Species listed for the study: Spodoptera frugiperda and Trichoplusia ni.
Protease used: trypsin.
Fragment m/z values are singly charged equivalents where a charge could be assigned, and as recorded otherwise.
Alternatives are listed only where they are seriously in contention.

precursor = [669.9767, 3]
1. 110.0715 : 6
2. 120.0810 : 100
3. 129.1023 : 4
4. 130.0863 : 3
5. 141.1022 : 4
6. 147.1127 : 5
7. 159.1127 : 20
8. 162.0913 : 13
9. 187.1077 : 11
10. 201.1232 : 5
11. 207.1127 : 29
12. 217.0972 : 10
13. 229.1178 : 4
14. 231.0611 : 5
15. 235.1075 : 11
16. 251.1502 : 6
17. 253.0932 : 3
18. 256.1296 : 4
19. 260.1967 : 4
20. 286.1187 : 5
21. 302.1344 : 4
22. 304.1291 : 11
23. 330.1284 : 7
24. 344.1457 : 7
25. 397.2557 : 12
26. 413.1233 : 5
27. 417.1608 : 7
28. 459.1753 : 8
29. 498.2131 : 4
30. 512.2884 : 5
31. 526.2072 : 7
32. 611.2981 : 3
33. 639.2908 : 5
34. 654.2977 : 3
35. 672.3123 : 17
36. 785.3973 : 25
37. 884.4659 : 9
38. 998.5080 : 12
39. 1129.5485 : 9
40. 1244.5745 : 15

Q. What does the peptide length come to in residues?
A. 17 residues.

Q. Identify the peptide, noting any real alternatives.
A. FSSVDDIDMNVLC(cam)DHLK - 99%

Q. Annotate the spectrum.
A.
147.1127 y1
260.1967 y2
397.2557 y3
672.3123 y5
785.3973 y6
884.4659 y7
998.5080 y8
1129.5485 y9
1244.5745 y10
235.1075 b2
129.1023 y1-H2O
130.0863 y1-NH3
654.2977 y5-H2O
217.0972 b2-H2O
304.1291 b3-H2O
207.1127 a2
159.1127 internal SV-CO
187.1077 internal SV
201.1232 internal DI-CO
229.1178 internal DI
231.0611 internal DD
251.1502 internal HL
253.0932 internal DH
302.1344 internal SVD
330.1284 internal VDD
344.1457 internal DDI
413.1233 internal C(cam)DH
417.1608 internal SVDD
459.1753 internal DDID
526.2072 internal LC(cam)DH
110.0715 immonium H
120.0810 immonium F

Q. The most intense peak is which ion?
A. m/z 120.0810 represents immonium F, namely the immonium ion of phenylalanine.

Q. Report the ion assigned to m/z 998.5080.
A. Peak m/z 998.5080 -> y8: the last 8 residues (NVLCDHLK), charge 1+.

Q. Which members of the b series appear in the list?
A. b2.